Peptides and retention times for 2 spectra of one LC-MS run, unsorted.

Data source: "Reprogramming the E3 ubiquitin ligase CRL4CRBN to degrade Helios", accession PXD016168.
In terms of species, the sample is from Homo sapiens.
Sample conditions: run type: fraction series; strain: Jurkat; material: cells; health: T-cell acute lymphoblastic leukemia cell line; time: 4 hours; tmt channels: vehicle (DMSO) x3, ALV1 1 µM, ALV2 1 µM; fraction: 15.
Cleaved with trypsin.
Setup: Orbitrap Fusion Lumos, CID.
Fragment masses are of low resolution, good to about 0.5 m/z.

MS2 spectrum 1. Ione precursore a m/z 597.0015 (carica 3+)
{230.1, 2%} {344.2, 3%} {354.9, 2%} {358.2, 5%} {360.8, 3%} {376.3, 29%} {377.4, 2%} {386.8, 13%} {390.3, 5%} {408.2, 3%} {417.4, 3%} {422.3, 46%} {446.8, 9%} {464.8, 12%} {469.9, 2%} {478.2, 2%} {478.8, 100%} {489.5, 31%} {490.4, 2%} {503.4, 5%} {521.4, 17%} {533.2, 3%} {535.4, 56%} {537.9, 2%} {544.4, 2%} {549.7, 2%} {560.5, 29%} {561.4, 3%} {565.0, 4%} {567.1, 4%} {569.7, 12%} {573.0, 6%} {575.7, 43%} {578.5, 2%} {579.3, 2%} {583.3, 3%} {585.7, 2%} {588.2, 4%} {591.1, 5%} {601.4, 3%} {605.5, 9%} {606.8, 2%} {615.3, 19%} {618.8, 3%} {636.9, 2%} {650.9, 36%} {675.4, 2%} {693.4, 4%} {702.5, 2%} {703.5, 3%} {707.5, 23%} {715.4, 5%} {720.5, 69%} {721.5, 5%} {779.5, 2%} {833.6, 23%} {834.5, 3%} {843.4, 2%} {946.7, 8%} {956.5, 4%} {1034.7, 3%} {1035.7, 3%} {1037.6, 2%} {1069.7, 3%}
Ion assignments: 376.3 y1 +K(+229.16) | 489.5 y2 +L | 560.5 y3 +A | 720.5 y4 +C(+57.02) | 360.8 y4²⁺ | 833.6 y5 +I | 417.4 y5²⁺ | 946.7 y6 +L | 537.9 y8²⁺ +GA | 521.4 b3 +(+229.16)-SM(+15.99)G | 578.5 b4 +G | 715.4 b5 +H | 386.8 b6²⁺ +G | 843.4 b7 +A | 422.3 b7²⁺ | 956.5 b8 +L | 478.8 b8²⁺ | 1069.7 b9 +I | 535.4 b9²⁺ | 615.3 b10²⁺ +C(+57.02) | 650.9 b11²⁺ +A | 707.5 b12²⁺ +L | 702.5 y4-H2O | 703.5 y4-NH3 | 503.4 b3-H2O | 377.4 y1 M+1 | 490.4 y2 M+1 | 561.4 y3 M+1 | 721.5 y4 M+1 | 834.5 y5 M+1
Sequence: (+229.16)-SM(+15.99)GGHGALIC(+57.02)ALK(+229.16)
Match probability: 0.99
Other contenders: none
Retention time: 66.8 min

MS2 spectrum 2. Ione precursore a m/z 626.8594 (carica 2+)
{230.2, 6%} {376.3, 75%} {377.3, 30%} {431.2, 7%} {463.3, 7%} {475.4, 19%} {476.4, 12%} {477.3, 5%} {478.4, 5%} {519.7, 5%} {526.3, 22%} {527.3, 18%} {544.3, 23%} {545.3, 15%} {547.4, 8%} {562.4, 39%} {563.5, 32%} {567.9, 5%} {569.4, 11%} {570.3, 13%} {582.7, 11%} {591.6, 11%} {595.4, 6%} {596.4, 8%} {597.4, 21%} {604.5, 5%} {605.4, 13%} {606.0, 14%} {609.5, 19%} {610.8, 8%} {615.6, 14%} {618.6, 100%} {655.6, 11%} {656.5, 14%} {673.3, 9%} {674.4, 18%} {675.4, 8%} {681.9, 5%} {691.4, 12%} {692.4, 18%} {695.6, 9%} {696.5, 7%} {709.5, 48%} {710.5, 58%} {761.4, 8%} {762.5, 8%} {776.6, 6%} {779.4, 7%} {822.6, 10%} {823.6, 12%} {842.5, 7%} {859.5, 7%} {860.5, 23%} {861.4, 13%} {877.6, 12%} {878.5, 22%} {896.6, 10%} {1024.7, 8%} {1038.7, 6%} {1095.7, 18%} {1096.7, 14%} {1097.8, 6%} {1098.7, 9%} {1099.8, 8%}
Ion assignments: 376.3 y1 +K(+229.16) | 475.4 y2 +V | 562.4 y3 +S | 709.5 y4 +F | 822.6 y5 +L | 431.2 b4 | 544.3 b5 +L | 691.4 b6 +F | 877.6 b8 +SV | 526.3 b5-H2O | 673.3 b6-H2O | 674.4 b6-NH3 | 761.4 b7-NH3 | 859.5 b8-H2O | 860.5 b8-NH3 | 675.4 b6-NH3 M+1 | 861.4 b8-NH3 M+1
Sequence: NTNTLFSVK(+229.16)
Match probability: 0.99
Other contenders: none
Retention time: 70.7 min